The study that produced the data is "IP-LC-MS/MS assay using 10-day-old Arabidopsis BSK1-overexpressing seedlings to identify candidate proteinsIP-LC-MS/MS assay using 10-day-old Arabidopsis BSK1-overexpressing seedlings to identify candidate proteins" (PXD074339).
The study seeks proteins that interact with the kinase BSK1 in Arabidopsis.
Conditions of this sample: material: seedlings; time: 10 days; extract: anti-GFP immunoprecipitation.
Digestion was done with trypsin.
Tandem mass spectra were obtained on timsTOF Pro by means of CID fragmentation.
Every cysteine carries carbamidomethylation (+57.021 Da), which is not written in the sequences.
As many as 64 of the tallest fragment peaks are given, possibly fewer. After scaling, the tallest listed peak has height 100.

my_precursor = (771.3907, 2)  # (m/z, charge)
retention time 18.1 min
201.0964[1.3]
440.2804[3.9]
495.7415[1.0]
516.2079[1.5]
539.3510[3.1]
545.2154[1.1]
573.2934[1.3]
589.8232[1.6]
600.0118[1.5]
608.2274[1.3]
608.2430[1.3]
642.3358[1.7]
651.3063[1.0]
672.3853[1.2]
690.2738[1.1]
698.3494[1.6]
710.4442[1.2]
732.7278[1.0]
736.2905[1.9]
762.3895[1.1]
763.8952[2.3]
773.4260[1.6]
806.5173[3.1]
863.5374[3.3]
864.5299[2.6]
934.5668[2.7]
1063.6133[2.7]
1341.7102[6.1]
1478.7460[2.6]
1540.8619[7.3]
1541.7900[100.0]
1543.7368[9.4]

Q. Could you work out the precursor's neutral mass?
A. The m/z less the proton mass (1.00728), all multiplied by 2, is 1540.767 Da.

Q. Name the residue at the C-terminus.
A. K = lysine.

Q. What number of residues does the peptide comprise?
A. Residue count: 14.

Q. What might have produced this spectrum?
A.
- AEYDEAGPGIVHRK	99%

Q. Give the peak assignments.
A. 440.2804 (y3); 539.3510 (y4); 589.8232 (y11++); 608.2274 (b5); 698.3494 (b13++); 736.2905 (b7); 762.3895 (p-H2O++); 806.5173 (y7); 863.5374 (y8); 934.5668 (y9); 1063.6133 (y10); 1341.7102 (y12); 1541.7900 (p)

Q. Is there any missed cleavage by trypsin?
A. The enzyme failed to cut after R13, giving a count of 1.

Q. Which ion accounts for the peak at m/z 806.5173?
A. Ion y7 is the peak at m/z 806.5173: the last 7 residues (PGIVHRK), charge 1+.